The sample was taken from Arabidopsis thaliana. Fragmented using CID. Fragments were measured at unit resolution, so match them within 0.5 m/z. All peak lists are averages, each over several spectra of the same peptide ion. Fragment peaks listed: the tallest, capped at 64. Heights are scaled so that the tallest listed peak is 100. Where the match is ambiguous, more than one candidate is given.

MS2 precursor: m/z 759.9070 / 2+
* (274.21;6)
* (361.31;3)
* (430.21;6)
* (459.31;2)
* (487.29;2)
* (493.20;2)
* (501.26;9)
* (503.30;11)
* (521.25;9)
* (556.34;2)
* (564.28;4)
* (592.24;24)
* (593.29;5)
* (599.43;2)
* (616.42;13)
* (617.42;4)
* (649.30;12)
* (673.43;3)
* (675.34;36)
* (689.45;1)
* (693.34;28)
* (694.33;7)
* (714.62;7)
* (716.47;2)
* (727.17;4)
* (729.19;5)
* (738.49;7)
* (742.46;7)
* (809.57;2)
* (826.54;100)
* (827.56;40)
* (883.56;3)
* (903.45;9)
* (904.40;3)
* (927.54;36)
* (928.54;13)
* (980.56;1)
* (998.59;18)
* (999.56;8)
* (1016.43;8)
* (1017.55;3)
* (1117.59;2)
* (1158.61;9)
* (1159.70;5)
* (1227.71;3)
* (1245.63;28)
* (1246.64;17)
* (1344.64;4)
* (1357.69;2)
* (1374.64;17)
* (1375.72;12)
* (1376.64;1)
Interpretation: (itraq4)-ESC(cam)ATPILTQVR
Assignment confidence: firm
Modifications: an iTRAQ 4-plex tag on the N-terminus and carbamidomethylation on C3
Chemical formula: C61[13C]3H111N18[15N]O21S
Backbone bonds with an ion: 8 of 11
Assigned peaks: 503.30 -> y(4), 616.42 -> y(5), 826.54 -> y(7), 927.54 -> y(8), 998.59 -> y(9), 1158.61 -> y(10), 361.31 -> b(2), 521.25 -> b(3), 592.24 -> b(4), 693.34 -> b(5), 903.45 -> b(7), 1016.43 -> b(8), 1117.59 -> b(9), 1344.64 -> b(11), 809.57 -> y(7)-NH3, 980.56 -> y(9)-H2O, 675.34 -> b(5)-H2O, 493.20 -> a(3), 564.28 -> a(4), 1245.63 -> y(11) or b(10), 593.29 -> b(4) 13C, 617.42 -> y(5) 13C, 694.33 -> b(5) 13C, 827.56 -> y(7) 13C, 904.40 -> b(7) 13C, 928.54 -> y(8) 13C, 999.56 -> y(9) 13C, 1017.55 -> b(8) 13C, 1159.70 -> y(10) 13C